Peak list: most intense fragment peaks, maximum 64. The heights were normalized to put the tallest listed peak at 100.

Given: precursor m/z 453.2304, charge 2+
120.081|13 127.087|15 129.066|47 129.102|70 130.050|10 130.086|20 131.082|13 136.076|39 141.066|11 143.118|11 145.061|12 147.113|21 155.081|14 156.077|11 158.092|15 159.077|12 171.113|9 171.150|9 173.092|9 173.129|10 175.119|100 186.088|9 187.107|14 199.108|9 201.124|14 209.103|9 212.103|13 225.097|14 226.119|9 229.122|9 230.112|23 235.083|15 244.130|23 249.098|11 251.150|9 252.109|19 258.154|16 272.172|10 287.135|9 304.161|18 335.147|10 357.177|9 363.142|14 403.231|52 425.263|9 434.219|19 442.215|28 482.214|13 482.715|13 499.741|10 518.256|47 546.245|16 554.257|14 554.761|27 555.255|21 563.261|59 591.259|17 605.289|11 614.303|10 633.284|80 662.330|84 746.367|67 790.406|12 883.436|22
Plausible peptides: {"SGVVEC[Carbamidomethyl]VR": "very likely"}
PTMs: carbamidomethylation on C6 | Elemental formula: C36H64N12O13S | Cleavages seen: 5 of 7 | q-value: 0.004
Assignments:
- b2+, 145.06
- y1-NH3+, 158.09
- y1+, 175.12
- b3-H2O+, 226.12
- b3+, 244.13
- y3+, 434.22
- y4+, 563.26
- y5+, 662.33

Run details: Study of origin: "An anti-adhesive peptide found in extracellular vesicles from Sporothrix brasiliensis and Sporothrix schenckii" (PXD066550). The sample originates from Sporothrix sp. Extracellular vesicles were isolated from two sporotrichosis agents, Sporothrix brasiliensis and Sporothrix schenckii, grown on solid medium, and their protein cargo was characterised by label-free proteomics to find shared and species-specific components. Three biological replicates per species were run, mostly in technical duplicate. Proteins were digested with trypsin. Precursors were fragmented using HCD; instrument: Orbitrap Exploris 480.